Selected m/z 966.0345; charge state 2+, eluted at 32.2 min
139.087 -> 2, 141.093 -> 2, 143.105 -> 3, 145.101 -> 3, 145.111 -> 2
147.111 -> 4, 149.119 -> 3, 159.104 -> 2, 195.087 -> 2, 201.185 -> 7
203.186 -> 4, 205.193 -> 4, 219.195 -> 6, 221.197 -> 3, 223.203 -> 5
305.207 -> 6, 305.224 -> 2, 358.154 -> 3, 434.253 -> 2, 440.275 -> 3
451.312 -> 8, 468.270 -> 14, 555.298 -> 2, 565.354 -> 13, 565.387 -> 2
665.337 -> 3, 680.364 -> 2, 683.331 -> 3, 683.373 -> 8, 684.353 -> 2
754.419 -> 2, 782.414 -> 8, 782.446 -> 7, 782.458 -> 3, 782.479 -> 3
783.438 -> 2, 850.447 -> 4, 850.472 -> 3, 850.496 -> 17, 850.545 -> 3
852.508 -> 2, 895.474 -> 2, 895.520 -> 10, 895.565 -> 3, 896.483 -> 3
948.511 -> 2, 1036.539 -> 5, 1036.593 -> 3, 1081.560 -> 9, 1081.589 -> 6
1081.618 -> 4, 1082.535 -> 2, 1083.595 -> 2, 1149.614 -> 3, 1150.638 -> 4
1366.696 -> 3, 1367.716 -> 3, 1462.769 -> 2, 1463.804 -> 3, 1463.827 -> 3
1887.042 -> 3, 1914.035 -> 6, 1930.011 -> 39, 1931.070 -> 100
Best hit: [iTRAQ8plex]-YSQVLADGLDNK[iTRAQ8plex]
Conf.: near certain
PTMs: an iTRAQ 8-plex tag on the N-terminus and an iTRAQ 8-plex tag on K12 | Molecular formula: C71[13C]14H139N21[15N]2O27 | Monoisotopic mass: 1930.0621 Da | Precursor mass error: -4.0 ppm | Share of listed intensity explained: 52% | Bonds covered: 8 of 11 | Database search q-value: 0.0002 | Species: Felis catus | Residues the ladder does not order: A6-D7, G8-D10
Fragment ions: 440.275 (a_1); 451.312 (y_1); 468.270 (b_1); 555.298 (b_2); 565.354 (y_2); 680.364 (y_10-NH3^2); 683.373 (b_3); 782.446 (b_4); 850.496 (y_5); 895.520 (b_5); 948.511 (y_6-NH3); 1036.539 (y_7); 1081.589 (b_7); 1149.614 (y_8); 1366.696 (b_10); 1462.769 (b_11-H2O); 1463.804 (y_11); 1931.070 (prec)

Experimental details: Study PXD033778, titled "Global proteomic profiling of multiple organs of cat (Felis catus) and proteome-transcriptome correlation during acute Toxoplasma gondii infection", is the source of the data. The origin of the sample is Felis catus. Conditions of this sample: time: 7 days post-infection. The digest was prepared with trypsin. Measured on TripleTOF 5600.